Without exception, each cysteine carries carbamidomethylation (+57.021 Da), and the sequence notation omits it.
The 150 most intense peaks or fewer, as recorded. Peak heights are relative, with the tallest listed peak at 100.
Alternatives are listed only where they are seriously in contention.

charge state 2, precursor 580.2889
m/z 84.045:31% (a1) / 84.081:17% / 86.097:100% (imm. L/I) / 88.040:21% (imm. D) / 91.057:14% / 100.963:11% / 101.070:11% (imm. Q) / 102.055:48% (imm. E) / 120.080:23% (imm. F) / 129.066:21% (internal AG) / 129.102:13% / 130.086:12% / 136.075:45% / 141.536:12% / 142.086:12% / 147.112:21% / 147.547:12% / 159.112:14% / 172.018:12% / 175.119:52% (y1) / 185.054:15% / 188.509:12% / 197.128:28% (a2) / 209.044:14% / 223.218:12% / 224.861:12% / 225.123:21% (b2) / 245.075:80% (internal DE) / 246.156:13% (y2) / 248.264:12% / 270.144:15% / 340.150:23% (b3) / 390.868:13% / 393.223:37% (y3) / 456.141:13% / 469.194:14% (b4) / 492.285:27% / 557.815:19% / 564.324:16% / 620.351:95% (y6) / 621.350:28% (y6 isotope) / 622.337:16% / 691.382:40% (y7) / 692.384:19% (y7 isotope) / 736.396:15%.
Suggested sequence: (pyro)-QIDEAGAVFAR, 0.99
Elemental formula: C51H78N14O17 | Precursor mass error: -3.2 ppm | Intensity explained: 64% | Cleavages seen: 7 of 10

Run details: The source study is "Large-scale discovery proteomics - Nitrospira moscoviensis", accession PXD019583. The sample is from Nitrospira moscoviensis. Experimental condition: run type: fraction series; strain: M-1; genome: NZ_CP011801.1; material: cells; medium: NOB mineral salts medium with nitrite; setting: membrane bioreactor, steady state; extract: soluble protein fraction, high pH reversed-phase fractionated; fraction: high pH fraction 3. Proteolytic enzyme: trypsin. Source instrument: Q Exactive.